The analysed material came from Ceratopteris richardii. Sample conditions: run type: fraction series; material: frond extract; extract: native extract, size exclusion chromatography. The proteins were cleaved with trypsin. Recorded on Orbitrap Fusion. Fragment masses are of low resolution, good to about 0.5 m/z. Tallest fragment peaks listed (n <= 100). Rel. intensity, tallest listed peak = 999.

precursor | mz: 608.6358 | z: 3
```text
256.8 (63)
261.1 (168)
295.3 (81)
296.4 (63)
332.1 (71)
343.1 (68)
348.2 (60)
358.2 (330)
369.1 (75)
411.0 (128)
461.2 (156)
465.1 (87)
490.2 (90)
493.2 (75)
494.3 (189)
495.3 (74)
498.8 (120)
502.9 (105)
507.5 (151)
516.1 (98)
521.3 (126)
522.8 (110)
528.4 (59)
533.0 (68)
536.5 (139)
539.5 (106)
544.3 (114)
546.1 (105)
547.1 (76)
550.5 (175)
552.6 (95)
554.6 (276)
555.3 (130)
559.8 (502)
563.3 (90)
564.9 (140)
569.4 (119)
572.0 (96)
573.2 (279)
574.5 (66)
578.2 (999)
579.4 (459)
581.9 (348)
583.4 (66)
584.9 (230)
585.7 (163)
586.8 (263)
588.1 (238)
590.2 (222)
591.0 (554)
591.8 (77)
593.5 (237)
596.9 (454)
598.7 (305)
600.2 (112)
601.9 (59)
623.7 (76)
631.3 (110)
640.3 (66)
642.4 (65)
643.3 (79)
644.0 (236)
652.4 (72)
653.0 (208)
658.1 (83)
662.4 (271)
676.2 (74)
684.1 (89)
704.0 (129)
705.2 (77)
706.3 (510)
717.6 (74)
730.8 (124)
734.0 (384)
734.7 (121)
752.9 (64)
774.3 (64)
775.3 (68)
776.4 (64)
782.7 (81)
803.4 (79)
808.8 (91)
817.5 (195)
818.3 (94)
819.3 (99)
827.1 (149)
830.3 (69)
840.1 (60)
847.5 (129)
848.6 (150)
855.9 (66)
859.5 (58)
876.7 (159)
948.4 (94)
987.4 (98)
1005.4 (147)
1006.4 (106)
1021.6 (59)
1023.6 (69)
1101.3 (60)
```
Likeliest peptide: TAENFVNATGLQGYPGGK
Match probability: 99%
Molecular formula: C80H122N22O27; Matched intensity: 33%; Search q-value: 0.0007
Labelled peaks:
y3	261.1
y4	358.2
y5	521.3
b11(2+)	559.8
b5	563.3
y6	578.2
y6 isotope	579.4
y12(2+)	581.9
y13(2+)	631.3
b13-H2O(2+)	643.3
b13(2+)	652.4
b6	662.4
y7	706.3
b14(2+)	734.0
y15-H2O(2+)	752.9
b15(2+)	782.7
b8	847.5
b9	948.4
b10	1005.4
b10 isotope	1006.4